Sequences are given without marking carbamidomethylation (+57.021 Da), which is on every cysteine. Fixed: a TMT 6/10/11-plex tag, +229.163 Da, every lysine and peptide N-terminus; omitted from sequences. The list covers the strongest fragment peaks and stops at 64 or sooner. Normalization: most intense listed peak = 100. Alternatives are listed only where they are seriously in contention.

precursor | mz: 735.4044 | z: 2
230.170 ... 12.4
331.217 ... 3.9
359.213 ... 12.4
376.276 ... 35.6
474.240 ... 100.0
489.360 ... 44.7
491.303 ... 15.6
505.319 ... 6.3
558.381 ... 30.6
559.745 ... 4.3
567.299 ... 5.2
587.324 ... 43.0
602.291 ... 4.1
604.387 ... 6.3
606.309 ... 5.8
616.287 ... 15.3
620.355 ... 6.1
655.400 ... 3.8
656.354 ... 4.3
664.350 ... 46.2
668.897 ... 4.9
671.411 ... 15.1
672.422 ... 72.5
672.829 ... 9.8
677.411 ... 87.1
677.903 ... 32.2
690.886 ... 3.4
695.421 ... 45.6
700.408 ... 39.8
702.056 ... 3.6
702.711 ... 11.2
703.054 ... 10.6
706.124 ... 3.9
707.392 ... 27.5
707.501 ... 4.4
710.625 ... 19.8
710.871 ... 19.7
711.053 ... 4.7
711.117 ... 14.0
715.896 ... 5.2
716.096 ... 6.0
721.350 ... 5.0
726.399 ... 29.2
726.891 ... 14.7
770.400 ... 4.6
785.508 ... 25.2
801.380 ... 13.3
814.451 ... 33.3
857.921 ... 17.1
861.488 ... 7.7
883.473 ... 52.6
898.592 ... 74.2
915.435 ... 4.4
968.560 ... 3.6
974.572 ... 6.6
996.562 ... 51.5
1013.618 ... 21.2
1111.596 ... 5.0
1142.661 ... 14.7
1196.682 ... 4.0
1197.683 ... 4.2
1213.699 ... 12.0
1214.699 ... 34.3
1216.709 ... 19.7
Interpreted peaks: 376.276 y1; 489.360 y2; 656.354 y3; 770.400 y4; 996.562 y6; 1111.596 y7; 359.213 b1; 474.240 b2; 587.324 b3; 700.408 b4; 814.451 b5; 558.381 y3-H3PO4; 672.422 y4-H3PO4; 785.508 y5-H3PO4; 898.592 y6-H3PO4; 1013.618 y7-H3PO4; 331.217 a1; 726.399 parent-H2O^2+; 726.891 parent-NH3^2+; 230.170 whole tag
Best match: EDLINS[+79.9663]LK, probability 0.99
Formula: C56[13C]8H111N12[15N]2O22P
Calculated mass: 1468.7944 Da
Precursor error: -0.1 ppm
Explained intensity: 50%
Protein: P-type sodium-transporting ATPase4 (ATP4, A0A143ZZK9)
Protein positions: 30-37
Species: Plasmodium falciparum
Measured neutral mass: 1468.794 Da

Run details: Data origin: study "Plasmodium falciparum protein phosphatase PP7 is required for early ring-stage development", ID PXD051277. Species sampled: Plasmodium falciparum 3D7. Sample details: strain: 3D7 DiCre PP7-HA:loxP; material: schizonts (saponin-lysed parasite pellet); medium: RPMI 1640 with Albumax II in human erythrocytes; extract: SMOAC phosphopeptide enrichment, basic reversed-phase fractionation; tmt channels: vehicle (DMSO) vs rapamycin-induced PP7 disruption, 5 each; fraction: fraction 4. The peptides result from digestion with trypsin. Tandem mass spectra were obtained on Orbitrap Eclipse by means of CID fragmentation.